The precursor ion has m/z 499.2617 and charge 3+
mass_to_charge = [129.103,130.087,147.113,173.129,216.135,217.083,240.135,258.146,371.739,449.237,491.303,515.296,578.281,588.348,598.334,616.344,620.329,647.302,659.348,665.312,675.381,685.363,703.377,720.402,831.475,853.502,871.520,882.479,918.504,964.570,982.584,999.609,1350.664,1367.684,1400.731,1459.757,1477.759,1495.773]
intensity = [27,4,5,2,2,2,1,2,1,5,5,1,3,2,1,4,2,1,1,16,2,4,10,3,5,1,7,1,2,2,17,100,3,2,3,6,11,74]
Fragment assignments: 147.113 (y(1)), 449.237 (y(4)), 578.281 (y(5)), 665.312 (y(6)), 515.296 (b(5)), 616.344 (b(6)), 703.377 (b(7)), 831.475 (b(8)), 918.504 (b(9)), 129.103 (y(1)-H2O), 130.087 (y(1)-NH3), 647.302 (y(6)-H2O), 598.334 (b(6)-H2O), 685.363 (b(7)-H2O), 173.129 (a(2)), 588.348 (a(6)), 675.381 (a(7)), 1495.773 (p)
Putative peptide: SLRASTSKSESSQK 0.99
Modified residues: none | Chemical formula: C59H106N20O25 | Calculated mass: 1494.7638 Da | Error: -0.4 ppm | Bonds covered: 7 of 13 | Taxon: Homo sapiens | Measured neutral mass: 1494.763 Da

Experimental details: Sample: Homo sapiens. Conditions of this sample: material: lung tumor tissue; clinical group: non-small cell lung carcinoma; extract: MHC class I immunoprecipitation (W6/32), eluted peptides. No protease was used to prepare these peptides. Acquisition instrument: orbitrap.